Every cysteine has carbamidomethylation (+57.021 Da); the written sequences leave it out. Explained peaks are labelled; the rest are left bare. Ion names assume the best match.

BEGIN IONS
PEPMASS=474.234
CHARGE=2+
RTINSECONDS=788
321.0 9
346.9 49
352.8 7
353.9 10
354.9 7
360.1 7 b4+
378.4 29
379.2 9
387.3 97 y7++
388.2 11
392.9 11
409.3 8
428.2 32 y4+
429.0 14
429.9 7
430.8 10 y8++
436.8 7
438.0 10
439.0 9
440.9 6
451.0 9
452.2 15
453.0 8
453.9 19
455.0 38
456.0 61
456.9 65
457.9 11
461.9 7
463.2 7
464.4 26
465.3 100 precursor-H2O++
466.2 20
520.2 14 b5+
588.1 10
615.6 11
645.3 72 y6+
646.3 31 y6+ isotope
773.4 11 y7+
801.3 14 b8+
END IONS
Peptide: SSQGCPIAK (0.99)
Modified residues: only the fixed ones
Theoretical neutral mass: 946.4542 Da
Explained intensity: 43%
Cleavages seen: 6 of 8
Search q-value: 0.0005
Protein match: Methylcytosine dioxygenase TET2 (TET2, Q6N021)
Protein positions: 1189-1197
Observed mass: 946.453 Da

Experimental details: The proteins had been digested by trypsin. Mass spectrometer: LTQ Orbitrap Elite. Fragmentation method: CID. Low-resolution MS/MS; allow 0.5 m/z on fragment masses.